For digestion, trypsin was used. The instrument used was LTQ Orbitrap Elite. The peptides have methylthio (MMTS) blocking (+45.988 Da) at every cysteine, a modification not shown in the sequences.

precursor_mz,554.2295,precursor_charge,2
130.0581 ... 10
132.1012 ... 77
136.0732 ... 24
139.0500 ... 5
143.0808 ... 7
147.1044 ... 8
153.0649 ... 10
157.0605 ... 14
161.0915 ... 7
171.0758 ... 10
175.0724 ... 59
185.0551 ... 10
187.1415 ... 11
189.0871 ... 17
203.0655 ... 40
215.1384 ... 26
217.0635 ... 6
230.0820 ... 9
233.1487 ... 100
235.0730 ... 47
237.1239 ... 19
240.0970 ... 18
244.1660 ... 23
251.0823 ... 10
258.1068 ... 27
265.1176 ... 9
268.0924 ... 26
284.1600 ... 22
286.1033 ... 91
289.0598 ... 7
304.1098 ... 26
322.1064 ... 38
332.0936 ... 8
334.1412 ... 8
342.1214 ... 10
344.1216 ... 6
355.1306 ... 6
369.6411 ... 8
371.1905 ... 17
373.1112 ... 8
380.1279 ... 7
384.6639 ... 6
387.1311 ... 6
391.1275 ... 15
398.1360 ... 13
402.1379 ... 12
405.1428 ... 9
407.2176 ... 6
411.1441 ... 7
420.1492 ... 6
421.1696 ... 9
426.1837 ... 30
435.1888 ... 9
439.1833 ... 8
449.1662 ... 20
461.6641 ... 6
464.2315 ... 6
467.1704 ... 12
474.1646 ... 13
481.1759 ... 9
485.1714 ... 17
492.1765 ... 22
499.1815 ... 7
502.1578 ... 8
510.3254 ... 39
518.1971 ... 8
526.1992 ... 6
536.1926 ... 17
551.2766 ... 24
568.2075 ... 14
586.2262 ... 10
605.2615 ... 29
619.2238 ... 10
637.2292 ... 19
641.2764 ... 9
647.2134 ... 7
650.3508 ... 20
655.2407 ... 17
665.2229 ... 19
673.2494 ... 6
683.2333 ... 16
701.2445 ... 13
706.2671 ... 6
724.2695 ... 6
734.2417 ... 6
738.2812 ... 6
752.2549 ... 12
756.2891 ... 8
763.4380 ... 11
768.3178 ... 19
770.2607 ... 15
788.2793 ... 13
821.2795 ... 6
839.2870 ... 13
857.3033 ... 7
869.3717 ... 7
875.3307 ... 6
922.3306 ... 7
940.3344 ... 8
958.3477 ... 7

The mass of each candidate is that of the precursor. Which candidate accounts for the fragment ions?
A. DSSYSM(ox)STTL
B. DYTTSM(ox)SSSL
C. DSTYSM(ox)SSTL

Answer: C
Matching b and y ions: 3 for A, 1 for B and 9 for C.

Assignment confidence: 99%
Peak annotations:
* 132.1012 = y1
* 136.0732 = Y immonium
* 175.0724 = a2
* 185.0551 = b2-H2O
* 203.0655 = b2
* 215.1384 = y2-H2O
* 233.1487 = y2
* 286.1033 = b3-H2O
* 304.1098 = b3
* 322.1064 = int(SM(ox)S)
* 380.1279 = int(YSM(ox)-H2O)
* 398.1360 = int(YSM(ox))
* 407.2176 = y4
* 439.1833 = a4
* 449.1662 = b4-H2O
* 467.1704 = b4
* 485.1714 = int(YSM(ox)S)
* 499.1815 = int(TYSM(ox))
* 536.1926 = b5-H2O
* 641.2764 = y6
* 673.2494 = a6
* 683.2333 = b6-H2O
* 701.2445 = b6
* 770.2607 = b7-H2O
* 788.2793 = b7
* 857.3033 = b8-H2O
* 958.3477 = b9-H2O